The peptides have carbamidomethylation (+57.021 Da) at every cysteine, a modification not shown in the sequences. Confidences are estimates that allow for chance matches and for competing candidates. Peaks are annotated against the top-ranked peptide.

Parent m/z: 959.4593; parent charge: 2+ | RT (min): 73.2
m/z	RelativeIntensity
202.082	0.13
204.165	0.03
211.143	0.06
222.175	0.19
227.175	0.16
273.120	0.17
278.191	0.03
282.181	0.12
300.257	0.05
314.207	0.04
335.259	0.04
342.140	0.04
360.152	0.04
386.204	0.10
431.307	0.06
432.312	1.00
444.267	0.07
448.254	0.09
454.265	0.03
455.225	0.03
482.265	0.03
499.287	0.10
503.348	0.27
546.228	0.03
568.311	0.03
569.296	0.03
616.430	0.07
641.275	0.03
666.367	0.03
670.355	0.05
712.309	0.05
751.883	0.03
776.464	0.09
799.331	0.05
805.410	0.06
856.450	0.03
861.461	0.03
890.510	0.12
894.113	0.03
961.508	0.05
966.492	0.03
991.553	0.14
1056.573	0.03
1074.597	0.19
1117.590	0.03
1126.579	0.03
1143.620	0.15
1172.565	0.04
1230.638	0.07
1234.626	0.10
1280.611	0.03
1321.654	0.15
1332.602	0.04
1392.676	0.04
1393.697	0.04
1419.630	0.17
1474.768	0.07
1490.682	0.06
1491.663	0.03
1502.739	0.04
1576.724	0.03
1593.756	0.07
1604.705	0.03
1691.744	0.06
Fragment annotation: 202.082 [int(SN)], 204.165 [y2-H2O], 211.143 [int(PL)], 222.175 [y2], 227.175 [b2], 273.120 [int(SNA)], 282.181 [int(LAP)], 314.207 [b3], 335.259 [y3], 360.152 [int(SNAS)], 386.204 [int(ISNA)], 432.312 [y4], 482.265 [b5-NH3], 499.287 [b5], 503.348 [y5], 568.311 [b6-H2O], 569.296 [b6-NH3], 616.430 [y6], 776.464 [y7], 890.510 [y8], 991.553 [y9], 1074.597 [y10-H3PO4], 1172.565 [y10], 1234.626 [y11-H3PO4], 1321.654 [y12-H3PO4], 1332.602 [y11], 1419.630 [y12], 1593.756 [y15-H3PO4], 1604.705 [y14], 1691.744 [y15]
Likeliest peptide: IISNASCT[Phospho]TNCLAPLAK[Label:2H(4)] - very likely, 90%; IISNASCTT[Phospho]NCLAPLAK[Label:2H(4)] - long shot, 5%
Same sequence; the site is what is uncertain.
Mods: phosphorylation on T8 and a SILAC label on K17 | Backbone bonds with an ion: 13 of 16 | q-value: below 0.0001 | Protein match: Glyceraldehyde-3-phosphate dehydrogenase (GAPDH, P04406) | Taxon: Homo sapiens

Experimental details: This one is from Homo sapiens. The sample: strain: Jurkat (CD22BBz CAR clone) co-incubated with NALM6; material: cells; time: 15 min co-incubation; extract: phosphopeptides (TiO2 and Fe-NTA enrichment); fraction: high pH fraction 5. Protease for the digest: trypsin. These are HCD spectra acquired on Q Exactive HF-X.